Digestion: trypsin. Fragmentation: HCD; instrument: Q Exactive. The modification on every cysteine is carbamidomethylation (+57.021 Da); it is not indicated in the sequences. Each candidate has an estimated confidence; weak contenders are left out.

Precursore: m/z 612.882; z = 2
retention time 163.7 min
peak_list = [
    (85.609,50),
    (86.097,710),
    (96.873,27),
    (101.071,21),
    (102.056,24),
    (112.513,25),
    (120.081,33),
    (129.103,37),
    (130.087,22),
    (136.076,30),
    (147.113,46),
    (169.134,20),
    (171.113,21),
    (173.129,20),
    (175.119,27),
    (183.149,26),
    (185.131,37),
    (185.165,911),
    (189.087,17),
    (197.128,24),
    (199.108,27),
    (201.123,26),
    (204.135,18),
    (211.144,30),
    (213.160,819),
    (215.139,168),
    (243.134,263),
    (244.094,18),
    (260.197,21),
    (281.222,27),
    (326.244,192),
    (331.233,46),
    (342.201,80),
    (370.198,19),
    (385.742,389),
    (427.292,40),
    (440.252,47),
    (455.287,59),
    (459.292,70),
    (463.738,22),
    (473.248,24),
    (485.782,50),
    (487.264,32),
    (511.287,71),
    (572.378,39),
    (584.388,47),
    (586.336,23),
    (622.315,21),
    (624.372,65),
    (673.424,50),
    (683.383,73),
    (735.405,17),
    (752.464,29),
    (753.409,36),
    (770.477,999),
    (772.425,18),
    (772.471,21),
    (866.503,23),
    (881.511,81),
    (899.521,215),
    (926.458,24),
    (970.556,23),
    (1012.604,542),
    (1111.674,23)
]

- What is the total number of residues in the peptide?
  The peptide has 11 residues.

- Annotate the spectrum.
  770.48 -> y7 | 185.17 -> a2 | 213.16 -> b2 | 86.10 -> L/I immonium | 1012.60 -> y9 | 385.74 -> y7++ | 243.13 -> int LE | 899.52 -> y8 | 326.24 -> b3 | 215.14 -> int TL | 881.51 -> y8-H2O | 342.20 -> int VLE | 511.29 -> int PTLQA | 459.29 -> y4 | 624.37 -> int PTLQAL | 455.29 -> b4 | 673.42 -> y6 | 440.25 -> int PTLQ | 331.23 -> y3 | 147.11 -> y1 | 427.29 -> a4 | 572.38 -> y5 | 129.10 -> y1-H2O | 752.46 -> y7-H2O | 199.11 -> int PT | 102.06 -> E immonium | 197.13 -> int TL-H2O | 1111.67 -> y10 | 130.09 -> y1-NH3 | 101.07 -> Q immonium | 171.11 -> int PT-CO | 260.20 -> y2

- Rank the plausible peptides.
  LVLEPTLQALK, high

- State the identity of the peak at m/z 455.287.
  The signal at m/z 455.287 corresponds to b4, namely the first 4 residues (LVLE), charge 1+.

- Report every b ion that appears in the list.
  b2, b3 and b4.